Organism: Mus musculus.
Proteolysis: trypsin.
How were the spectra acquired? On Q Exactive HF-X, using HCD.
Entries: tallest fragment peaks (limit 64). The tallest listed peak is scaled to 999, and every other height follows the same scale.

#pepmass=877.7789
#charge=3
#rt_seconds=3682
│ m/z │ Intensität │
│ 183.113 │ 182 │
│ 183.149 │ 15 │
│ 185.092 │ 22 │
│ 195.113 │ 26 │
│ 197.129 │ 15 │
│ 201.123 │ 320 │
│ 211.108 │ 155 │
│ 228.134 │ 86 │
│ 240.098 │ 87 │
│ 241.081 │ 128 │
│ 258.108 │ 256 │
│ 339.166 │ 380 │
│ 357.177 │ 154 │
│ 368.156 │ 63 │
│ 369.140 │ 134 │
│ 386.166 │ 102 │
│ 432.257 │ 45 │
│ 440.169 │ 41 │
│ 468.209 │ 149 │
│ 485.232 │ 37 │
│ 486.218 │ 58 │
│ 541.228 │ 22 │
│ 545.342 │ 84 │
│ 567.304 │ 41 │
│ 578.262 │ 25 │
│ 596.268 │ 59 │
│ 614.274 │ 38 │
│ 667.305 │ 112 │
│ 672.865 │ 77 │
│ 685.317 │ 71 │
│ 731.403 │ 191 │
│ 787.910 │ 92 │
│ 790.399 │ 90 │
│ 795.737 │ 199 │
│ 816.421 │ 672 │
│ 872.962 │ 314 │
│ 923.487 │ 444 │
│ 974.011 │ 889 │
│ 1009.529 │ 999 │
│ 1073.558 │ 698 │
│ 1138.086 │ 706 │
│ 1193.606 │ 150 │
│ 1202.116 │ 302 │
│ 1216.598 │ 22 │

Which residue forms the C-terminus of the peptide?
The residue is arginine (R).

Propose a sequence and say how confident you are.
EVQEQATTLGTERNTLEGELASVR, probability 99%

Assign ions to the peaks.
a2 (201.123), b2-18 (211.108), VQ internal (228.134), QE-18 internal (240.098), QE internal (258.108), b3-18 (339.166), b3 (357.177), QEQ-18 internal (368.156), QEQ internal (386.166), y4 (432.257), b4-18 (468.209), VQEQ internal (485.232), b4 (486.218), y5 (545.342), b5-18 (596.268), b5 (614.274), b6-18 (667.305), y12^2 (672.865), b6 (685.317), y7 (731.403), y14^2 (787.910), y15^2 (816.421), y16^2 (872.962), y17^2 (923.487), y18^2 (974.011), y19^2 (1009.529), y20^2 (1073.558), y21^2 (1138.086), y22-17^2 (1193.606), y22^2 (1202.116)

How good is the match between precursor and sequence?
With a calculated m/z of 877.7789, the error comes to 0.0 ppm.